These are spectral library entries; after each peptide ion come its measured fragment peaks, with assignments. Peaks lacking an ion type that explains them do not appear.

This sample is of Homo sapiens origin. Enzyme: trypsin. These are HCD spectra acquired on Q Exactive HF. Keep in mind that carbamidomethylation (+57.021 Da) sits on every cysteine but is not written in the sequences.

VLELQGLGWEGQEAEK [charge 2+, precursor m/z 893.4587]
129.102 = 12 y1-H2O
130.086 = 5 y1-NH3
147.113 = 10 y1
159.091 = 4 Imm-W
185.165 = 40 a2
213.160 = 53 b2
215.138 = 7 int(LE-CO)
225.123 = 5 int(LE-H2O)
242.150 = 11 int(LQ)
243.134 = 17 int(LE)
258.144 = 4 y2-H2O
276.156 = 4 y2
299.171 = 5 int(LQG)
342.203 = 50 b3
347.192 = 11 y3
353.183 = 7 int(ELQ-H2O)
356.216 = 8 int(LEL)
371.191 = 8 int(ELQ)
455.289 = 11 b4
476.232 = 7 y4
623.337 = 4 b6-NH3
640.361 = 8 b6
657.307 = 5 y12-H2O²⁺
661.315 = 37 y6
772.343 = 8 y7-H2O
790.358 = 28 y7
884.439 = 6 parent-H2O²⁺
976.436 = 24 y8
1033.458 = 100 y9
1146.552 = 22 y10
1203.563 = 99 y11
1313.610 = 8 y12-H2O
1314.599 = 35 y12-NH3
1444.709 = 18 y13
1573.751 = 9 y14
Estimated probability: 99%